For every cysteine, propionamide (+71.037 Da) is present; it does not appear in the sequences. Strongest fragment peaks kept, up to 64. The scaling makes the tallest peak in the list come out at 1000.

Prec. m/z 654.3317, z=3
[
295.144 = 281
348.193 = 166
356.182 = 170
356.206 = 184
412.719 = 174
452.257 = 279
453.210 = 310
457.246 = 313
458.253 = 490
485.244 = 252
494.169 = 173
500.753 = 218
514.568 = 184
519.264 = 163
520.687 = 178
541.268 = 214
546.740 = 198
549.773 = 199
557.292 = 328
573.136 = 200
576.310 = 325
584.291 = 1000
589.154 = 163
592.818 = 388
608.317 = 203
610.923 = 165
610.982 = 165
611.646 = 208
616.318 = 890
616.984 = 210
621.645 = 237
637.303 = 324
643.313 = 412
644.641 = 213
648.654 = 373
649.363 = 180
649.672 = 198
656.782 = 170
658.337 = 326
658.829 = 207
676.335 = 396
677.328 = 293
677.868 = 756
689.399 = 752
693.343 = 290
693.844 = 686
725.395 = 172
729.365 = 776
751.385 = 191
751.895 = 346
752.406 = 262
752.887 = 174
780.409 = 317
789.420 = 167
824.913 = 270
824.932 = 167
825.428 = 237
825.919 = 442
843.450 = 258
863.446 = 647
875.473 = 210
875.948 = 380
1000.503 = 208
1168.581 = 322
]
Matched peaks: 295.144 b3-H2O, 500.753 y9²⁺, 541.268 b10-NH3²⁺, 549.773 b10²⁺, 557.292 y10²⁺, 576.310 y6, 584.291 y11-NH3²⁺, 592.818 y11²⁺, 616.318 y17³⁺, 648.654 prec-NH3³⁺, 649.363 y12²⁺, 677.868 y13²⁺, 689.399 y7, 693.343 b12²⁺, 751.385 y14²⁺, 824.913 y15²⁺, 863.446 y8, 1000.503 y9
Suggested sequence: NPTFM(ox)GLALHCIASVGSR
Estimated confidence: secure, 99%
Other candidates: -
Modifications: oxidation on M5 | Formula: C84H137N25O25S2 | Monoisotopic mass: 1959.9659 Da | Mass error: +3.8 ppm | From protein: AP-2 complex subunit alpha-2 (AP2A2, O94973) | Residues the ladder does not order: P2-T3, A13-R18

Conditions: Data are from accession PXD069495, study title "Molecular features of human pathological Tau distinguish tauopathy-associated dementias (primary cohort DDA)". Sampled organism(s): Homo sapiens. Sample conditions: material: cerebral cortex; clinical group: chronic traumatic encephalopathy; extract: sarkosyl-insoluble fraction. The digest was prepared with trypsin. Measurements were performed with timsTOF Pro as the instrument.